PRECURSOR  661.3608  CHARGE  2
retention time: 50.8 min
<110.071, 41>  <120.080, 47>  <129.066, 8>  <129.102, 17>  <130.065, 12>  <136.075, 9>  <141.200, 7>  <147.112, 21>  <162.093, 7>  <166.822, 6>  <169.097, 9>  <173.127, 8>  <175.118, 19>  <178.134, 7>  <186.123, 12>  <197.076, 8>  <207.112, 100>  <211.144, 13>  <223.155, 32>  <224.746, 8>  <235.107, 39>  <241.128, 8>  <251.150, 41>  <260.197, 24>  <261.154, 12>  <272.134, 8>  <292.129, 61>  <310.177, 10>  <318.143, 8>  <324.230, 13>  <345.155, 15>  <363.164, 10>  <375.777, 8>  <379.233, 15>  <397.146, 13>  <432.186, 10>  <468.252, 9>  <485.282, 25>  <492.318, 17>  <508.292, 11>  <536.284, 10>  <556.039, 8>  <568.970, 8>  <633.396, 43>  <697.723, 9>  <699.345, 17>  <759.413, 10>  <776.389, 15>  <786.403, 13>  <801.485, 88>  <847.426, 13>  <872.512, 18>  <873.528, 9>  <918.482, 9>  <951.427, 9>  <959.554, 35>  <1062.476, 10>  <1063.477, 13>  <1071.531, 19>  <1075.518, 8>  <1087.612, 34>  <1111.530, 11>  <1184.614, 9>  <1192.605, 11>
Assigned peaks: 147.112 -> y1+ +K | 310.177 -> y2+ +Y | 633.396 -> y5+ +PLL | 801.485 -> y7+ +PA | 959.554 -> y9+ +SA | 1087.612 -> y11+ +GA | 235.107 -> b2+ +SF | 292.129 -> b3+ +G | 363.164 -> b4+ +A | 129.102 -> y1-H2O+ | 345.155 -> b4-H2O+ | 432.186 -> b5-H2O+ | 207.112 -> a2+ | 129.066 -> internal-GA | 169.097 -> internal-AP | 211.144 -> internal-PL | 324.230 -> internal-PLL | 379.233 -> internal-PAPL | 492.318 -> internal-PAPLL | 120.080 -> Imm-F | 136.075 -> Imm-Y
Match: SFGASAPAPLLYK
Estimated confidence: almost certain
Chemical formula: C63H96N14O17
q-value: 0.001
Observed mass: 1320.707 Da
Residues whose order the peaks leave open: S1-F2, S5-A6, P7-A8, P9-L11

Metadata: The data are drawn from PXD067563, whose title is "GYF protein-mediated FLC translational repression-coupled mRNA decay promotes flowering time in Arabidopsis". Biological source: Arabidopsis thaliana. The sample: material: seedlings; time: 1 week old; genotype: wild type; treatment: GFP-Trap pull-down; extract: GFP-Trap immunoprecipitate, on-bead digest. The digest was prepared with trypsin. Note that the data were acquired on Orbitrap Eclipse with HCD fragmentation.